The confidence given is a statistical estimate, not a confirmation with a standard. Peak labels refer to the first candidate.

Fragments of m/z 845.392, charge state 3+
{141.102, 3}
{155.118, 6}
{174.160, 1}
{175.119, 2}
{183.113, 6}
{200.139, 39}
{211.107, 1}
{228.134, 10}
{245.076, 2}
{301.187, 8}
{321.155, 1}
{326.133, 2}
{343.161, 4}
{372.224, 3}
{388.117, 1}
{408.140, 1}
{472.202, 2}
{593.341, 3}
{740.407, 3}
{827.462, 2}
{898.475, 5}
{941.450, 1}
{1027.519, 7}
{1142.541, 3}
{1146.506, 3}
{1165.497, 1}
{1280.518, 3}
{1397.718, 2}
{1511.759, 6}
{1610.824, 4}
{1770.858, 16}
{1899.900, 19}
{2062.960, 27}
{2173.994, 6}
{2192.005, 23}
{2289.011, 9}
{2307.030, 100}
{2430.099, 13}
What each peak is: 175.119 -> y1; 593.341 -> y5; 740.407 -> y6; 898.475 -> y8; 1027.519 -> y9; 1142.541 -> y10; 1397.718 -> y12; 1511.759 -> y13; 1610.824 -> y14; 1770.858 -> y15; 1899.900 -> y16; 2062.960 -> y17; 2192.005 -> y18; 2307.030 -> y19; 228.134 -> b2; 343.161 -> b3; 472.202 -> b4; 321.155 -> y2-NH3; 941.450 -> y16-H2O++; 2173.994 -> y18-H2O; 2289.011 -> y19-H2O; 211.107 -> b2-NH3; 326.133 -> b3-NH3; 200.139 -> a2; 245.076 -> DE internal; 408.140 -> DEY internal
Possible identities:
1) NIDEYEC(+57.02)VNRVDEGTFGVVYR | almost certain
PTMs: carbamidomethylation on C7
Calculated monoisotopic mass: 2533.1544 Da
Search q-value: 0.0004
Protein match: Cyclin-dependent kinase 11.1 (cdk-11.1, Q09437)
Protein positions: 352-372
Organism: Caenorhabditis elegans
Neutral mass: 2533.154 Da
Residues the ladder does not order: N1-I2, R10-V11, G14-T15, G17-Y20

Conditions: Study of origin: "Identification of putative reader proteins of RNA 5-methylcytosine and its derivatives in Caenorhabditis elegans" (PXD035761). The sample originates from Caenorhabditis elegans. Conditions of this sample: material: whole worm lysate, RNA bait pulldown; time: gravid adult; medium: NGM plates with E. coli HB101. The digestion used trypsin. The measurements were made on Q Exactive. These are deconvoluted peaks, so an ion of higher charge, the precursor included, can appear at its 1+ m/z.